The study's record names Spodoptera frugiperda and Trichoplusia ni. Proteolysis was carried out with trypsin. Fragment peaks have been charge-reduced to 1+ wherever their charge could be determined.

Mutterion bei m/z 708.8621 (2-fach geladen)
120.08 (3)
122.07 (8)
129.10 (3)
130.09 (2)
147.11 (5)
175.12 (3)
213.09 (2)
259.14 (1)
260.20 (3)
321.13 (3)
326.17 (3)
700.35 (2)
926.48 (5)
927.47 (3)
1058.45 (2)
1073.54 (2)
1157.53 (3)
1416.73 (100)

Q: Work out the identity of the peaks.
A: 120.08 = Imm-F, 129.10 = y1-H2O, 130.09 = y1-NH3, 147.11 = y1, 213.09 = b2-H2O, 260.20 = y2, 326.17 = b3-H2O, 700.35 = prec-NH3²⁺, 926.48 = y7, 1058.45 = b8, 1073.54 = y8, 1157.53 = b9

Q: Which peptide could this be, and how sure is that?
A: ETLFHEDWVIK
Match confidence: near certain

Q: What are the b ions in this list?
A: b8 and b9.

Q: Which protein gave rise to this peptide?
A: SFRICE_005598 (SFRICE_005598, A0A2H1V7Z6, Spodoptera frugiperda), residues 415 to 425 (shared; other genes: 3).

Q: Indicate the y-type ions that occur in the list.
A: y1, y2, y7 and y8.

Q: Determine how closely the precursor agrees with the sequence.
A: Theoretical m/z 708.8615; mass error +0.8 ppm.